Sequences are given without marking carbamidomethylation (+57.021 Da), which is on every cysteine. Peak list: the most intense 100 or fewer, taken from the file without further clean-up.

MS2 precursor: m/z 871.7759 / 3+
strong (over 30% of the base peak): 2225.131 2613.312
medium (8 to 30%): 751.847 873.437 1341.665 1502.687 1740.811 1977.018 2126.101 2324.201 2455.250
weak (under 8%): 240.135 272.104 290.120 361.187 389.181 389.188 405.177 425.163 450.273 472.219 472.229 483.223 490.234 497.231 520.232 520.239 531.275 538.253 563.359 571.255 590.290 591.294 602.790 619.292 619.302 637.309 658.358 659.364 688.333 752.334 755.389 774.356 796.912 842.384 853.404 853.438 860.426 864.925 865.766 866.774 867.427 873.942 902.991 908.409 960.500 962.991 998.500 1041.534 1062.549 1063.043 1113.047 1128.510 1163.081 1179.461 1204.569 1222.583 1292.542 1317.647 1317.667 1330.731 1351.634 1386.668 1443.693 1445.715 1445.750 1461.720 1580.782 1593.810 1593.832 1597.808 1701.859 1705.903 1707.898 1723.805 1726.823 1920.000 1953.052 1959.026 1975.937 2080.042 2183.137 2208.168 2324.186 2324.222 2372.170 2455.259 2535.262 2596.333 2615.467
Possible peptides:
#1 GTMVTFGDVLFDLDKSDLKPGAMR: high, 99%
PTMs: none
Elemental formula: C115H185N29O36S2
Calculated monoisotopic mass: 2612.2978 Da
Explained intensity: 53%
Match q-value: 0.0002
Neutral mass: 2612.306 Da
Stretches of unproven order: G1-T2, L13-S16, D17-K19, P20-R24
Peak labels: y5 = 531.275 | y12 = 1330.731 | y13 = 1445.750 | y14^2 = 796.912 | y15 = 1705.903 | y16^2 = 902.991 | y17 = 1920.000 | y17^2 = 960.500 | y18 = 1977.018 | y19^2 = 1062.549 | y20 = 2225.131 | y21 = 2324.201 | y22 = 2455.250 | b3 = 290.120 | b4 = 389.188 | b5 = 490.234 | b6 = 637.309 | b9 = 908.409 | b16 = 1726.823 | y18-H2O = 1959.026 | b3-H2O = 272.104 | b5-H2O = 472.219 | b6-H2O = 619.292 | p-H2O^3 = 865.766 | p = 2613.312 | y19^2 M+1 = 1063.043

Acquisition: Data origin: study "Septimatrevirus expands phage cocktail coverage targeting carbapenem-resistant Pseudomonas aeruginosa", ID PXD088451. enzyme=trypsin. Data acquired on timsTOF HT.